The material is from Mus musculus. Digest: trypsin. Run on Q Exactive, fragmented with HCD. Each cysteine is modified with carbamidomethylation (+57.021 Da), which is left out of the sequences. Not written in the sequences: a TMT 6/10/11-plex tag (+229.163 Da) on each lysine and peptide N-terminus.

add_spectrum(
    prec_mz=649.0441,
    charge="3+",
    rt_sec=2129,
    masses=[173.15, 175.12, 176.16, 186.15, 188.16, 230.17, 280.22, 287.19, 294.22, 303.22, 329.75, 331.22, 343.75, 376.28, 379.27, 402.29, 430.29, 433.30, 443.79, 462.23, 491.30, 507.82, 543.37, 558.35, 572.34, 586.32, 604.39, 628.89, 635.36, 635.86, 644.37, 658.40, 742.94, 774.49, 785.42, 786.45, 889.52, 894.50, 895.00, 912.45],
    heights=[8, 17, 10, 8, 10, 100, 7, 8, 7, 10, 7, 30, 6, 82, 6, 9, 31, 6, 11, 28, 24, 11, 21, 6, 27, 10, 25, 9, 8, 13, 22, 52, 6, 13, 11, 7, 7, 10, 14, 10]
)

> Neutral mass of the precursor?
The value is 1944.110 Da, the product of (m/z − 1.00728) and 3.

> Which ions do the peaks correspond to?
  376.28 y_1
  491.30 y_2
  604.39 y_3
  774.49 y_5
  889.52 y_6
  644.37 y_9(2+)
  331.22 b_1
  430.29 b_2
  543.37 b_3
  658.40 b_4
  786.45 b_5
  586.32 b_8(2+)
  785.42 b_12(2+)
  635.36 y_9-H2O(2+)
  635.86 y_9-NH3(2+)
  303.22 a_1
  402.29 a_2
  230.17 whole tag

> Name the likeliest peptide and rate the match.
1. TVIDQNRDGIIDK [high]

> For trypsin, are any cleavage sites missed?
n = 1; after R7.

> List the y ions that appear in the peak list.
y1, y2, y3, y5, y6 and y9.